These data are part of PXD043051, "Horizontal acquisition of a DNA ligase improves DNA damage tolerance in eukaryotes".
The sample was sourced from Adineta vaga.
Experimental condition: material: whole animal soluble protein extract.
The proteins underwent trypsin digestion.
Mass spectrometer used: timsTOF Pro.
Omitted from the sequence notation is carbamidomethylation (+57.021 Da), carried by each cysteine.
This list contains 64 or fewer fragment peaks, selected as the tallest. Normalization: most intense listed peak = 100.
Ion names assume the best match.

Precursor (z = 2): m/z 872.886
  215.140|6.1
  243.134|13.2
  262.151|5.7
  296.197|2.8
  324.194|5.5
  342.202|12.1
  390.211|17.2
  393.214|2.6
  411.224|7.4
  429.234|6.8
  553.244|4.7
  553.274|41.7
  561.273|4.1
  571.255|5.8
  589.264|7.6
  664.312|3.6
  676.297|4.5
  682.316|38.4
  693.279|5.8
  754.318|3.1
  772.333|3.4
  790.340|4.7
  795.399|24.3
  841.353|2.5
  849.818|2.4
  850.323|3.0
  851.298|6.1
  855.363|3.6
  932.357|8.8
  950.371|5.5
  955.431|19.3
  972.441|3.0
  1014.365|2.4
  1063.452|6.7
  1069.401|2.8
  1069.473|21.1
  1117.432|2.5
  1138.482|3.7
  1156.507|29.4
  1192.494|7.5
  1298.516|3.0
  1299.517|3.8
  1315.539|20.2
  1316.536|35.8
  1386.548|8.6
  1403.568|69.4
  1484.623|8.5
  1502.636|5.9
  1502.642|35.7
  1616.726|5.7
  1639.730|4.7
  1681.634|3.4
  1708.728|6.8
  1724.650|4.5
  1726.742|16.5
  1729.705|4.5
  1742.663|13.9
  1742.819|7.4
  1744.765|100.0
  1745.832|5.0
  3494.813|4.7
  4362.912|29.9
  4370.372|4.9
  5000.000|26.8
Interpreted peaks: 262.151 y2+, 390.211 y3+, 553.274 y4+, 682.316 y5+, 795.399 y6+, 955.431 y7+, 1069.473 y8+, 1156.507 y9+, 1316.536 y10+, 1403.568 y11+, 1502.636 y12+, 243.134 b2+, 342.202 b3+, 429.234 b4+, 589.264 b5+, 676.297 b6+, 790.340 b7+, 950.371 b8+, 1063.452 b9+, 1192.494 b10+, 1298.516 y10-H2O+, 1299.517 y10-NH3+, 1386.548 y11-NH3+, 693.279 y11-H2O++, 1484.623 y12-H2O+, 324.194 b3-H2O+, 411.224 b4-H2O+, 571.255 b5-H2O+, 772.333 b7-H2O+, 932.357 b8-H2O+, 215.140 a2+, 561.273 a5+, 1744.765 precursor+
Peptide matches:
  ELVSCSNCLEYQSR | near certain, 99%
Modifications: only the fixed ones
Molecular formula: C70H113N21O27S2
Theoretical neutral mass: 1743.7556 Da
Intensity explained: 69%
Backbone bonds with an ion: 11 of 13
Observed mass: 1743.757 Da